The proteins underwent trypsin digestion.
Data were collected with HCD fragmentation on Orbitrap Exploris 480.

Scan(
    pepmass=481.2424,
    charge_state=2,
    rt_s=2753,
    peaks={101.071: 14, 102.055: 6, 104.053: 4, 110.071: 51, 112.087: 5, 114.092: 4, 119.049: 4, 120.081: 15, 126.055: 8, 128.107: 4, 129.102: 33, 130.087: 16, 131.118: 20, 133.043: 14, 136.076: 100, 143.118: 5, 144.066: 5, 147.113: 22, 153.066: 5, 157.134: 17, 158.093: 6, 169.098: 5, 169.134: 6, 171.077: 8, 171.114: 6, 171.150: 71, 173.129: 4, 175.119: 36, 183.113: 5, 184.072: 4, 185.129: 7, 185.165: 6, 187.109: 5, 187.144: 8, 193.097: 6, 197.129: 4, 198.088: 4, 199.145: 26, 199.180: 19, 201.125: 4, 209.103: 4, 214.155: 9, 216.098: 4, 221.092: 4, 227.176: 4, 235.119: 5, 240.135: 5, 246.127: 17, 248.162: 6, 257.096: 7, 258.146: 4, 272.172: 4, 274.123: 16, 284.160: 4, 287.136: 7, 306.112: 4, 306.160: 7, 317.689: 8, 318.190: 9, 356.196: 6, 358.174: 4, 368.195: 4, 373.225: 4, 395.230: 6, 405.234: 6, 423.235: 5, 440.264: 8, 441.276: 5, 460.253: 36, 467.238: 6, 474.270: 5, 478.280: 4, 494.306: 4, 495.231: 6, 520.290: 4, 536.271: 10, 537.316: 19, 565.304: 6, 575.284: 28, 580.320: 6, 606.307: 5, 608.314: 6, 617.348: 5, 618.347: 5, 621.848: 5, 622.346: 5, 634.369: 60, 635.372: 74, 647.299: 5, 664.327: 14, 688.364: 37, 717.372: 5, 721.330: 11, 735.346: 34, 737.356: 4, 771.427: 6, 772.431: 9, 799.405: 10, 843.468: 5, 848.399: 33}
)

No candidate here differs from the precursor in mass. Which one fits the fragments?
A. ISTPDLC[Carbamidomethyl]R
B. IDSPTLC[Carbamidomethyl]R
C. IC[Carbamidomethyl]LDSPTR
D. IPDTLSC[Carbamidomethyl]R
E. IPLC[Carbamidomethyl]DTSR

IC[Carbamidomethyl]LDSPTR, labeled C. Ion matches (b and y): 3 for A, 2 for B, 7 for C, 2 for D and 2 for E.

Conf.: 99%
Annotated peaks: 112.087 -> imm(R-NH3) | 133.043 -> imm(C(cam)) | 158.093 -> y1-NH3 | 175.119 -> y1 | 246.127 -> a2 | 274.123 -> b2 | 356.196 -> y3-NH3 | 373.225 -> y3 | 460.253 -> y4 | 575.284 -> y5 | 688.364 -> y6 | 848.399 -> y7
Another precursor seems to contribute: VVLGSAAAHPPPPAR/3 at m/z 480.61, with 199.145 -> b2 | 440.264 -> y4 | 537.316 -> y5 | 634.369 -> y6 | 771.427 -> y7